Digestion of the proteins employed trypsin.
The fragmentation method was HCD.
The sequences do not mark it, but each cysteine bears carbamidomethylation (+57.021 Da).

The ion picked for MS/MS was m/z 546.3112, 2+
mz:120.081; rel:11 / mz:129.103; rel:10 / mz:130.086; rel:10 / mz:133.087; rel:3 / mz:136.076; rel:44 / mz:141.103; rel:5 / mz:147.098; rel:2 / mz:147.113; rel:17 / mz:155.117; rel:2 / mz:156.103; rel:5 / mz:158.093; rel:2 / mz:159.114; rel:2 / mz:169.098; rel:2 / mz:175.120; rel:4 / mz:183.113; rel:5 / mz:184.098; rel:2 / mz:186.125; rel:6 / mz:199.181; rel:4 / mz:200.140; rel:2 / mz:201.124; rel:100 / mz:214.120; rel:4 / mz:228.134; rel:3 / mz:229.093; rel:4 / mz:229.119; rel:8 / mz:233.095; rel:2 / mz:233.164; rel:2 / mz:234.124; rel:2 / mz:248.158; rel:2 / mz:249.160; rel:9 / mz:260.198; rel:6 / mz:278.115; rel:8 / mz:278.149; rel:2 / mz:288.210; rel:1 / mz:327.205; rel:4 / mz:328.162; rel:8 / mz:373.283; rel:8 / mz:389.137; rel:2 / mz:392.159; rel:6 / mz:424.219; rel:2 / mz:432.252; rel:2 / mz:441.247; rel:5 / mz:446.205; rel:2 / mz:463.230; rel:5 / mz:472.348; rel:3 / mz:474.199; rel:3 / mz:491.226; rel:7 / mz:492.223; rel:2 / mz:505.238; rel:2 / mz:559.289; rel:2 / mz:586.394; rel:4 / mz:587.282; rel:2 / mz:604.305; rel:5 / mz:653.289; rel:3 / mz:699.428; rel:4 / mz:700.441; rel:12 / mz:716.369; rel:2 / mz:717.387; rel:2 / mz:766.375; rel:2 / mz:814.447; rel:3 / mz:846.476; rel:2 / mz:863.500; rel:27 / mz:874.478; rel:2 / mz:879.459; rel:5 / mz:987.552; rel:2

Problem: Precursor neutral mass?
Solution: M = (m/z − 1.00728) × 2 = 1090.608 Da.

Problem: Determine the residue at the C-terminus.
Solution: Lysine, written K.

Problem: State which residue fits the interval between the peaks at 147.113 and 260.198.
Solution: That is a gap of 113.085, so it matches leucine or isoleucine (L/I) (residue mass 113.084).

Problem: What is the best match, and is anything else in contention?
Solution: {"DIYNNVLIK": "confident"}

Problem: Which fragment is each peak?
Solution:
a2: 201.124
Y immonium: 136.076
y7: 863.500
y1: 147.113
y6: 700.441
y1-NH3: 130.086
y1-H2O: 129.103
b2: 229.119
int. YN: 278.115
int. NNV: 328.162
y3: 373.283
int. YNNV: 491.226
y2: 260.198
int. NV-CO: 186.125
int. YNN: 392.159
int. NNVL: 441.247
y5: 586.394
int. NV: 214.120
int. NN: 229.093
int. NVL: 327.205
y4: 472.348
y7^2+: 432.252
y7-NH3: 846.476
int. IYNN: 505.238

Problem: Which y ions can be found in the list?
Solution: y1, y2, y3, y4, y5, y6 and y7.